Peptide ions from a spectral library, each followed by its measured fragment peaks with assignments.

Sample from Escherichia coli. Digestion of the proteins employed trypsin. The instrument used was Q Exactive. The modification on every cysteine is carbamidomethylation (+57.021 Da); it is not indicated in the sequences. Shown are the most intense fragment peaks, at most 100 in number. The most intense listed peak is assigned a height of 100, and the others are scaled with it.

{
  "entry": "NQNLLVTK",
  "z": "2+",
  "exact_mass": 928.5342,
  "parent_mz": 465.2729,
  "peaks": [[69.196,3],[70.029,16],[70.066,18],[72.081,83,"imm. V"],[74.061,12,"imm. T"],[84.045,13,"imm. Q-NH3"],[84.081,28,"imm. K-NH3"],[86.097,74,"imm. L/I"],[87.056,84,"a1+"],[88.040,94],[98.024,7],[101.071,14,"imm. Q"],[101.108,3,"imm. K"],[102.055,2],[105.066,17],[110.071,3],[115.050,12],[120.081,10],[129.102,42,"y1-H2O+"],[130.086,24,"y1-NH3+"],[132.077,70],[132.087,2],[136.075,4],[143.118,100],[147.113,51,"y1+"],[154.050,2],[157.134,4],[158.092,2],[171.076,2],[171.112,35],[175.119,21],[181.061,9],[183.113,8],[184.072,6],[187.107,2],[189.087,16],[198.087,3],[199.070,3],[200.139,7],[201.123,3],[205.100,2],[209.055,15],[212.138,3],[216.098,27],[217.081,16],[225.098,2,"b2-H2O+"],[226.081,38,"b2-NH3+"],[227.174,3],[228.135,13],[230.150,9,"y2-H2O+"],[243.109,31,"b2+"],[248.160,79,"y2+"],[257.160,6],[258.144,3],[270.180,2],[281.088,6],[288.119,9],[306.068,2],[313.221,2],[315.166,8],[323.098,13],[326.134,3],[339.164,2],[340.127,3,"b3-NH3+"],[341.218,17,"int(NLL)"],[345.224,10],[347.229,41,"y3+"],[356.194,2,"int(QNL)"],[357.152,3,"b3+"],[366.176,4],[374.134,6],[417.220,3],[420.202,7],[435.197,3],[444.292,24],[460.311,21,"y4+"],[470.231,2,"b4+"],[479.260,3],[504.249,3],[530.303,10],[543.361,25],[573.395,10,"y5+"],[574.406,2],[643.383,2],[654.388,3],[671.415,7],[687.436,22,"y6+"],[714.422,10],[758.450,30],[798.466,3,"y7-NH3+"],[825.481,15]]
}
Estimated probability: 99%

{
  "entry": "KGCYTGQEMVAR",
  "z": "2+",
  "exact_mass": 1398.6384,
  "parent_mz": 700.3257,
  "peaks": [[101.071,1,"imm. Q"],[101.108,16,"a1+"],[102.092,2],[104.053,5,"imm. M"],[110.071,2],[112.087,4,"imm. R-NH3"],[114.066,1],[116.071,2],[129.102,100],[133.043,6,"imm. C(cam)"],[136.075,6,"imm. Y"],[141.102,5],[147.113,2],[157.108,1,"y1-H2O+"],[158.091,2,"y1-NH3+"],[168.113,6,"b2-H2O+"],[169.097,8,"b2-NH3+"],[175.119,34,"y1+"],[185.128,1],[186.123,17,"b2+"],[203.151,2],[206.896,1],[218.060,10,"int(GC)"],[227.083,1],[229.129,6,"y2-NH3+"],[237.136,7],[244.112,5],[246.156,12,"y2+"],[247.144,2],[255.145,4],[290.113,1],[296.107,11,"int(CY-CO)"],[301.132,2],[317.219,2],[324.101,8,"int(CY)"],[328.144,2,"b3-H2O+"],[329.127,6,"b3-NH3+"],[345.224,6,"y3+"],[346.154,14,"b3+"],[349.184,2],[381.122,4,"int(GCY)"],[384.224,4],[418.205,1],[425.150,2,"int(CYT)"],[476.263,15,"y4+"],[481.223,11,"a4+"],[509.217,8,"b4+"],[554.325,2],[582.265,2],[592.255,6,"b5-H2O+"],[605.308,9,"y5+"],[610.258,5,"b5+"],[667.281,2,"b6+"],[733.367,7,"y6+"],[773.349,2],[790.249,2],[790.387,39,"y7+"],[873.425,1,"y8-H2O+"],[891.434,48,"y8+"],[924.383,8,"b8+"],[989.526,1],[1054.497,31,"y9+"],[1154.491,2,"b10+"],[1214.529,14,"y10+"],[1225.527,2,"b11+"],[1253.506,2],[1254.528,2,"y11-NH3+"],[1271.550,61,"y11+"],[1281.532,2]]
}
Estimated probability: 99%

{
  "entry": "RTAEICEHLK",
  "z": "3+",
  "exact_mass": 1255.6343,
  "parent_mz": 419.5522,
  "peaks": [[87.056,2],[87.100,8],[88.040,3],[97.364,4],[101.071,24],[102.055,32,"imm. E"],[104.053,4],[110.072,100,"imm. H"],[112.087,4,"imm. R-NH3"],[115.087,4],[116.017,3],[120.081,12],[122.071,3],[127.086,3],[129.066,7],[129.093,2],[129.102,60,"y1-H2O+"],[130.050,3],[130.086,32,"y1-NH3+"],[131.081,3],[131.118,3],[133.043,31,"imm. C(cam)"],[136.076,32],[138.066,4],[141.102,3],[145.097,61],[145.108,2],[147.113,31,"y1+"],[149.023,29],[155.081,3],[159.076,2],[166.061,9],[169.097,3],[171.077,3],[173.092,21],[175.119,30],[186.123,3],[197.128,12],[201.087,4],[201.123,4],[204.133,3],[207.125,3],[214.118,3],[215.139,18],[218.150,3],[221.102,4],[223.155,3],[235.119,31],[246.156,3],[249.098,4],[251.150,14],[260.197,4,"y2+"],[267.108,3],[273.133,3],[301.198,4,"a3+"],[303.213,4],[323.182,7],[329.193,22,"b3+"],[331.211,3],[334.187,4],[380.191,3,"int(EHL)"],[397.254,4,"y3+"],[416.299,3],[427.138,11,"int(CEH)"],[430.240,11,"a4+"],[446.235,3],[458.235,57,"b4+"],[486.228,3],[512.235,3],[526.299,3,"y4+"],[543.318,3],[553.358,4],[571.317,9,"b5+"],[573.331,3],[580.301,3],[625.330,3],[682.395,4],[686.331,17,"y5+"],[842.428,15],[860.398,3,"b7+"]]
}
Estimated probability: 99%

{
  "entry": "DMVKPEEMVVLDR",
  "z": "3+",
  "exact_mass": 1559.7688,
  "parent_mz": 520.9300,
  "peaks": [[129.102,79],[129.111,4],[153.066,3],[158.092,4,"y1-NH3+"],[159.058,3],[171.076,61],[171.090,3],[171.150,12,"int(VV-CO)"],[175.119,74,"y1+"],[175.132,3],[185.165,11],[199.108,5,"int(PE-CO)"],[199.145,4,"int(VV)"],[203.122,12,"int(MV-CO)"],[219.080,52,"a2+"],[227.103,11,"int(PE)"],[228.171,10,"int(VK)"],[231.116,4,"int(MV)"],[247.074,33,"b2+"],[273.119,13,"y2-NH3+"],[290.145,16,"y2+"],[346.143,5,"b3+"],[356.144,20,"int(PEE)"],[386.202,6,"y3-NH3+"],[403.230,69,"y3+"],[439.218,4],[484.238,13,"int(KPEE)"],[485.266,3,"y4-NH3+"],[487.186,14,"int(PEEM)"],[502.298,100,"y4+"],[583.306,3],[601.368,50,"y5+"],[615.281,13],[714.350,6],[732.410,12,"y6+"],[829.378,29,"b7+"],[960.418,15,"b8+"],[961.410,5],[1087.541,21,"y9+"]]
}
Estimated probability: 99%

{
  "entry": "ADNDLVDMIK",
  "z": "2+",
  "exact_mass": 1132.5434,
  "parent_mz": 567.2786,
  "peaks": [[84.081,23,"imm. K-NH3"],[86.097,96,"imm. L/I"],[87.056,81,"imm. N"],[88.040,27,"imm. D"],[104.053,16,"imm. M"],[119.082,47],[129.102,26,"y1-H2O+"],[130.086,31,"y1-NH3+"],[136.075,27],[141.066,100],[147.113,79,"y1+"],[159.076,68,"a2+"],[175.119,9],[185.164,11],[187.071,63,"b2+"],[195.077,9],[201.122,12,"int(DL-CO)"],[215.138,11],[229.116,10,"int(DL)"],[230.077,48,"int(DN)"],[230.113,38],[247.076,10,"int(DM)"],[260.197,33,"y2+"],[328.186,27,"int(DLV)"],[346.144,11,"int(VDM)"],[391.238,16,"y3+"],[416.142,25,"b4+"],[466.189,10],[506.267,51,"y4+"],[605.330,65,"y5+"],[616.337,14],[718.414,35,"y6+"],[833.437,16,"y7+"],[947.474,36,"y8+"]]
}
Estimated probability: 99%